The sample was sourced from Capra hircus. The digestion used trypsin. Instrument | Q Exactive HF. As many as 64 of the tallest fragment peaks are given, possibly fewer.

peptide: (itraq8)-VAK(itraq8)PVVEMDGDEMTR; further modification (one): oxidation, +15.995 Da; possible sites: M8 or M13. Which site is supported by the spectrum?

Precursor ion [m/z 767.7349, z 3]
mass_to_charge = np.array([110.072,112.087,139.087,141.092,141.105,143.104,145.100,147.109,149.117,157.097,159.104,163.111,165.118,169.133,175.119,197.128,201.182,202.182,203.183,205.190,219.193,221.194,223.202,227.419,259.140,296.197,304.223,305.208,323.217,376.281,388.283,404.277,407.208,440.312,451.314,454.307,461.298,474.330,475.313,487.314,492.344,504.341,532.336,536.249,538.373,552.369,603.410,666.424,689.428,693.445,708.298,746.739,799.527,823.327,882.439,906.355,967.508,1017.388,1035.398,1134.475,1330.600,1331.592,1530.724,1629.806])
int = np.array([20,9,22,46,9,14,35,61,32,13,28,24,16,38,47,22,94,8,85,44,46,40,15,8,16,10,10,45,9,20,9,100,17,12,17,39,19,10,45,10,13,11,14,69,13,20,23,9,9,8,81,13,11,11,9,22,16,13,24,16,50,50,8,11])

M8 is the modified position, so the peptide reads (itraq8)-VAK(itraq8)PVVEM(ox)DGDEMTR. The modification must be on M8, not on M13, to fit y3 at 407.208, y4 at 536.249 and y6 at 708.298.

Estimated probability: 0.99
Peak labels: immonium R-NH3 112.09 | y1 175.12 | y2-NH3 259.14 | int(PVV) 296.20 | a1 376.28 | b1 404.28 | y3 407.21 | b3 2+ 454.31 | b2 475.31 | y4 536.25 | b5 2+ 552.37 | b7 2+ 666.42 | y6 708.30 | y7 823.33 | y8-CH4SO 906.36 | y9-CH4SO 1035.40 | y10-CH4SO 1134.48